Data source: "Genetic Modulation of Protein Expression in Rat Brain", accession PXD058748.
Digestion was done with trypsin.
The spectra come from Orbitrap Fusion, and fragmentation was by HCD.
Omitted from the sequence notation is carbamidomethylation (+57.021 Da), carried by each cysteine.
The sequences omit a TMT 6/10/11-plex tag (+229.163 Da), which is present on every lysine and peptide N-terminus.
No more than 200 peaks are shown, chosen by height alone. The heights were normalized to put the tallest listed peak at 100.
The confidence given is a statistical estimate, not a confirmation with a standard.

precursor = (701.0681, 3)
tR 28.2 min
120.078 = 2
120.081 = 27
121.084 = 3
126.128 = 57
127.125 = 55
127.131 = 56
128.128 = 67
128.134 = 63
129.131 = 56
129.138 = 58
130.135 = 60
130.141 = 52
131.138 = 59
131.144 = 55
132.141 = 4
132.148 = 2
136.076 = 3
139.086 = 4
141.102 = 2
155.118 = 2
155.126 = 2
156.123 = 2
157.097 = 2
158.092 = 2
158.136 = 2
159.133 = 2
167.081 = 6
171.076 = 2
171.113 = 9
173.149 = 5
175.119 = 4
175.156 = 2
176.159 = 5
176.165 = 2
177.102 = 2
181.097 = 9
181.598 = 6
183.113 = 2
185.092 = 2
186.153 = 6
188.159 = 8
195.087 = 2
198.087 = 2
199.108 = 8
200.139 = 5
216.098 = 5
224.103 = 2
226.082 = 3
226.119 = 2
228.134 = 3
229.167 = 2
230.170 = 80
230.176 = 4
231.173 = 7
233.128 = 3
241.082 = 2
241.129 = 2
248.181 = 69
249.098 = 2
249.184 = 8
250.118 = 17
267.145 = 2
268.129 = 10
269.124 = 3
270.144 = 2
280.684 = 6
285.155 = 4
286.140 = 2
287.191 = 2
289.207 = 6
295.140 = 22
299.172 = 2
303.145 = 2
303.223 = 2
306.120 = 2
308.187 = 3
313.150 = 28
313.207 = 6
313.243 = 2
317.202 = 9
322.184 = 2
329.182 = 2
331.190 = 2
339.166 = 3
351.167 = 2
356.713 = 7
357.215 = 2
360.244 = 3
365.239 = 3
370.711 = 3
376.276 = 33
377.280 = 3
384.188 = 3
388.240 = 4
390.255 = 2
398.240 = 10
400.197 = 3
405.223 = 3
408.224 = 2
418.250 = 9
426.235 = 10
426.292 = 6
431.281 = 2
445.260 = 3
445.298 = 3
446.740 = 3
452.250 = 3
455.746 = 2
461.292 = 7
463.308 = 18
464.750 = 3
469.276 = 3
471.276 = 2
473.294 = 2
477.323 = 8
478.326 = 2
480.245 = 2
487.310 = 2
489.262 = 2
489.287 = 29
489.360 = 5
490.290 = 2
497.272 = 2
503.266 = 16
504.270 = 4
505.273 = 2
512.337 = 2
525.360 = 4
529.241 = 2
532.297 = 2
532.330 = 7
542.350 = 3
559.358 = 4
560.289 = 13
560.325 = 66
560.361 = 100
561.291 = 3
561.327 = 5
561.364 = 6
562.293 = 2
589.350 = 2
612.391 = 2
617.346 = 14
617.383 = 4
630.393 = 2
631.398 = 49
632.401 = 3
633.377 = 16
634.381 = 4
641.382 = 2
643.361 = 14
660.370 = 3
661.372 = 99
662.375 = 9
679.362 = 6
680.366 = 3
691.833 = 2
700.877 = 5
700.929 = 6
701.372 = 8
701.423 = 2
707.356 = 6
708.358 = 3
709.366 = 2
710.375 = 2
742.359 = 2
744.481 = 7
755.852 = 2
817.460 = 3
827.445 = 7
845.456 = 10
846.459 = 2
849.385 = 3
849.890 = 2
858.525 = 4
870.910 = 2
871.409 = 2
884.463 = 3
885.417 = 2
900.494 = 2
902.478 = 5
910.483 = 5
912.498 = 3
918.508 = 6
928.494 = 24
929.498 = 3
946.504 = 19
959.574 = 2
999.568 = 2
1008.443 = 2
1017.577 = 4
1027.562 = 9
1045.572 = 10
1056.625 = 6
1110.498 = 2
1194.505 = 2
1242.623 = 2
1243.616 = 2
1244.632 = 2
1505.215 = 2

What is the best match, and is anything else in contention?
STAATPSTVPTNIAPSK (very strong, 99%)

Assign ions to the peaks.
126.13: reporter ion | 127.13: reporter ion | 127.13: reporter ion | 128.13: reporter ion | 128.13: reporter ion | 129.13: reporter ion | 129.14: reporter ion | 130.14: reporter ion | 130.14: reporter ion | 131.14: reporter ion | 131.14: reporter ion | 132.14: reporter ion isotope | 132.15: reporter ion isotope | 157.10: int PS-CO | 167.08: int PS-H2O | 171.11: int TP-CO | 181.10: int TP-H2O | 185.09: int PS | 198.09: int TN-H2O | 199.11: int TP | 200.14: int NI-CO | 216.10: int TN | 228.13: int NI | 230.17: whole tag | 231.17: whole tag isotope | 268.13: int TPS-H2O | 270.14: int ATP | 280.68: y3++ | 286.14: int TPS | 289.21: a1 | 295.14: int PTN-H2O | 299.17: int NIA | 313.15: int PTN | 317.20: b1 | 329.18: int TNI | 376.28: y1 | 377.28: y1 isotope | 390.26: a2 | 418.25: b2 | 426.24: int PTNI | 445.30: y2-H2O | 461.29: a3 | 463.31: y2 | 471.28: b3-H2O | 489.29: b3 | 490.29: b3 isotope | 497.27: int PTNIA | 532.33: a4 | 542.35: y3-H2O | 560.33: b4 | 560.36: y3 | 561.33: b4 isotope | 561.36: y3 isotope | 631.40: y4 | 632.40: y4 isotope | 633.38: a5 | 634.38: a5 isotope | 643.36: b5-H2O | 661.37: b5 | 662.38: b5 isotope | 744.48: y5 | 817.46: a7 | 827.45: b7-H2O | 845.46: b7 | 846.46: b7 isotope | 858.53: y6 | 918.51: a8 | 928.49: b8-H2O | 929.50: b8-H2O isotope | 946.50: b8 | 959.57: y7 | 1017.58: a9 | 1027.56: b9-H2O | 1045.57: b9 | 1056.63: y8